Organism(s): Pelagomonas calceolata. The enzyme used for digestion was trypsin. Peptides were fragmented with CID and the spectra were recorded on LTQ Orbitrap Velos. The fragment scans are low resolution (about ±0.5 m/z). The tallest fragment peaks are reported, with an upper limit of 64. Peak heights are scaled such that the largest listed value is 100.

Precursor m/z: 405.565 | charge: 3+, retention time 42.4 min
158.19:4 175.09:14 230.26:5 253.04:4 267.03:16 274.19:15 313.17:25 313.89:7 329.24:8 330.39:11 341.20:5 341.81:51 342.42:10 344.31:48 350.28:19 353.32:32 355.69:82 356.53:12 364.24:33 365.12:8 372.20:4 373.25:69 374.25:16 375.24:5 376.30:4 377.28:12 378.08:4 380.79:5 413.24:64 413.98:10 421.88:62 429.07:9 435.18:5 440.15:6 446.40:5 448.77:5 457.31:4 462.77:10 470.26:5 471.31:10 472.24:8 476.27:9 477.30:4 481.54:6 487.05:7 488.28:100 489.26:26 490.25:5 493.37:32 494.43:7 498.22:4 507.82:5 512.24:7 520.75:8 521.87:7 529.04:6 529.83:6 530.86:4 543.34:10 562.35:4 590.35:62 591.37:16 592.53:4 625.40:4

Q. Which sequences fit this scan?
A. [+229.1629]-VFNHDVVR
Chance of being right: 99%

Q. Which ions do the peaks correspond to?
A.
| m/z | ion |
|---|---|
| 175.09 | y1 |
| 274.19 | y2 |
| 373.25 | y3 |
| 488.28 | y4 |
| 625.40 | y5 |
| 313.17 | y5++ |
| 329.24 | b1 |
| 476.27 | b2 |
| 590.35 | b3 |
| 364.24 | b4++ |
| 421.88 | b5++ |
| 471.31 | b6++ |
| 520.75 | b7++ |
| 562.35 | a3 |
| 374.25 | y3 isotope |
| 489.26 | y4 isotope |
| 591.37 | b3 isotope |

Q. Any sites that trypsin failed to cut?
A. Count: 0.